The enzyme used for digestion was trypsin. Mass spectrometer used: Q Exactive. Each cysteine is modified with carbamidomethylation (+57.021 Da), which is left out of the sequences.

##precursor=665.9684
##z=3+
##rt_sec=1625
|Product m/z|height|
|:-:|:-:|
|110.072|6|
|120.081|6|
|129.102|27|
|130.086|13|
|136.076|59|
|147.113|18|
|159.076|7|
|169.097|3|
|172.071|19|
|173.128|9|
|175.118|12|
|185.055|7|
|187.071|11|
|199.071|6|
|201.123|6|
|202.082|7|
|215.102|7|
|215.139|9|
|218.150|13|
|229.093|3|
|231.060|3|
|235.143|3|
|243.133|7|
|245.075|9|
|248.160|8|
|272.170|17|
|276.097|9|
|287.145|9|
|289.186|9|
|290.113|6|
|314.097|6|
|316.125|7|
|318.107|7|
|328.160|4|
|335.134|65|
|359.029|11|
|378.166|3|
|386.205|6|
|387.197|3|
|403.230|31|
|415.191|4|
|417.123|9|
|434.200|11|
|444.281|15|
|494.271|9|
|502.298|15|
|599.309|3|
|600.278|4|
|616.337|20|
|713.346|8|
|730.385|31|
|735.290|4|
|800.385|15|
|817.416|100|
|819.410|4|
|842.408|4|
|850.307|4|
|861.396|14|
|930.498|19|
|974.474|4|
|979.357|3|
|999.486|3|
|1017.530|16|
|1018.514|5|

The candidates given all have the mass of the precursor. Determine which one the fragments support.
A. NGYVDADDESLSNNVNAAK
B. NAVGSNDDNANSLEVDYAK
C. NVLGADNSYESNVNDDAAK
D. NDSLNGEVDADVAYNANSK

(A)

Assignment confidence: 99%
Marked peaks: 147.113 (y1), 218.150 (y2), 289.186 (y3), 403.230 (y4), 502.298 (y5), 616.337 (y6), 730.385 (y7), 817.416 (y8), 930.498 (y9), 1017.530 (y10), 172.071 (b2), 335.134 (b3), 434.200 (b4), 735.290 (b7), 979.357 (b9), 129.102 (y1-18), 130.086 (y1-17), 201.123 (y2-17), 386.205 (y4-17), 599.309 (y6-17), 800.385 (y8-17), 318.107 (b3-17), 159.076 (DA-28 internal), 187.071 (DA internal), 202.082 (SN internal), 215.102 (VD internal), 229.093 (NN internal), 231.060 (DD internal), 245.075 (DE internal), 316.125 (SNN internal), 328.160 (NNV internal), 378.166 (YVD internal), 415.191 (SNNV internal), 417.123 (DADD internal), 136.076 (imm(Y))